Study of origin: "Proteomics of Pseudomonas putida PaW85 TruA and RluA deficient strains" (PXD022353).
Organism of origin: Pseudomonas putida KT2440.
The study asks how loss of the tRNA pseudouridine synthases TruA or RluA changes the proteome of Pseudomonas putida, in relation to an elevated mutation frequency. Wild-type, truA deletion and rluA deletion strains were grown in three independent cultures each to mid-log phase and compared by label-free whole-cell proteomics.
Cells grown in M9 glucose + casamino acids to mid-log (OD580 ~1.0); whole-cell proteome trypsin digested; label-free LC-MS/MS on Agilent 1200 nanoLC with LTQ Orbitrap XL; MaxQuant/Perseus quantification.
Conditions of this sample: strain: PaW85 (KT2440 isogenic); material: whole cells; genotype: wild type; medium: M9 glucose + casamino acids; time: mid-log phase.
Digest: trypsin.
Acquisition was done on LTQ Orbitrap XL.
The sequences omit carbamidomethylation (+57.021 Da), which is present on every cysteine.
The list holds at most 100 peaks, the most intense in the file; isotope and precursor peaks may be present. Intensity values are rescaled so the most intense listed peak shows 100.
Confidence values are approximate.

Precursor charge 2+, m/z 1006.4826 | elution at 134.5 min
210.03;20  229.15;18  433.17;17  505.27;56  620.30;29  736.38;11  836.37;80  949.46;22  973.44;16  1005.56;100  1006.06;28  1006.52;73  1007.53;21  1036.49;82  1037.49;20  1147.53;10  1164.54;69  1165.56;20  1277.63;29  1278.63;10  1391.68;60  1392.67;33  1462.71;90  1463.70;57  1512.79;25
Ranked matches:
1. FDSTVANLQSISEN(deam)STAAR, 99%
Modified residues: deamidation on N14 | Formula: C83H134N24O34 | Mass error: +0.6 ppm | Explained intensity: 67% | Protein: Flagellin (fliC, Q88ES5) | Protein's organism: Pseudomonas putida | Precursor neutral mass: 2010.951 Da
Peak identities:
b4-18: 433.17
y5: 505.27
y6: 620.30
y8: 836.37
y9: 949.46
y10: 1036.49
y10 M+1: 1037.49
y11-17: 1147.53
y11: 1164.54
y12: 1277.63
y12 M+1: 1278.63
y13: 1391.68
y13 M+1: 1392.67
y14: 1462.71
y14 M+1: 1463.70